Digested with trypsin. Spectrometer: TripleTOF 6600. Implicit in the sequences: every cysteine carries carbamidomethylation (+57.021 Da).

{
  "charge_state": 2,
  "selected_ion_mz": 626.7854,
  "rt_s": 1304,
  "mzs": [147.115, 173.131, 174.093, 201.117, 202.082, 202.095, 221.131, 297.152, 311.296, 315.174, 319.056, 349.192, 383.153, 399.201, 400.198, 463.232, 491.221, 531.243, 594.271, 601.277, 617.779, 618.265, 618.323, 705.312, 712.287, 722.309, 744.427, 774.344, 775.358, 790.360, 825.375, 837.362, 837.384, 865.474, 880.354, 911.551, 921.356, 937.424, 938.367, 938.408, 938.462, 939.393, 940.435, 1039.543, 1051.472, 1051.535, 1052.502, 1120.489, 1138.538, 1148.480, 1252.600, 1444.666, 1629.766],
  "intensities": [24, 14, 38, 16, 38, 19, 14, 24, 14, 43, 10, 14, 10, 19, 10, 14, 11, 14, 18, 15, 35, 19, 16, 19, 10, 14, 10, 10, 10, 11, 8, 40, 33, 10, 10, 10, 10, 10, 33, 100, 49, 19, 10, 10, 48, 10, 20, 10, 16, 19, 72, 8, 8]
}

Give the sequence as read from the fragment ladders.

The precursor sits at m/z 626.7854 with charge 2+, so the neutral mass is 1251.556 Da.

y fragments, read from the C-terminus, starting with one water and one proton (19.018):
y1 147.115: +128.097 = K
y3 349.192: +202.077 = perhaps A + M, or D + S, or T + T (order unknown)
y4 463.232: +114.040 = N
y5 594.271: +131.039 = M
y7 837.362: +243.091 = perhaps D + Q, or E + N, or G + W (order unknown)
y8 938.408: +101.046 = T
y10 1138.538: +200.130 = perhaps L/I + S, or T + V (order unknown)
The gap from the last y ion to the whole peptide (MH+) is 114.03, which corresponds to N

Take a proton (1.007) as the start and read the b series from the N-terminus:
b2 202.082: +201.075 = perhaps N + S (order unknown)
b3 315.174: +113.092 = L/I
b5 531.243: +216.069 = perhaps D + T, or E + S (order unknown)
b7 790.360: +259.117 = perhaps C(+57.02) + V, or K + M, or M + Q (order unknown)

Joining the ladders at b 202.082 and y 1138.538: 87.05 = S
Joining the ladders at b 531.243 and y 837.362: 115.03 = D
Joining the ladders at b 531.243 and y 594.271: 128.06 = Q

That gives NSLTDQMN[202.077 Da]K; these steps do not settle the rest. Mass does not tell L from I, so L stands for either.

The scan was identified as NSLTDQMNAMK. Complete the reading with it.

AM accounts for the 202.077 gap (calc. 202.078).
The whole peptide comes to 1251.559 Da, against 1251.556 measured.

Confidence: firm, 99%
What each peak is: y1 = 147.115, a2 = 174.093, b2 = 202.082, b3-H2O = 297.152, b3 = 315.174, y3 = 349.192, b4-NH3 = 399.201, b4-NH3 13C = 400.198, y4 = 463.232, b5 = 531.243, y5 = 594.271, precursor-H2O++ = 617.779, precursor-NH3++ = 618.265, y6-NH3 = 705.312, y6 = 722.309, b7 = 790.360, y7 = 837.362, y8-NH3 = 921.356, y8 = 938.408, y9 = 1051.472, y10-H2O = 1120.489, y10 = 1138.538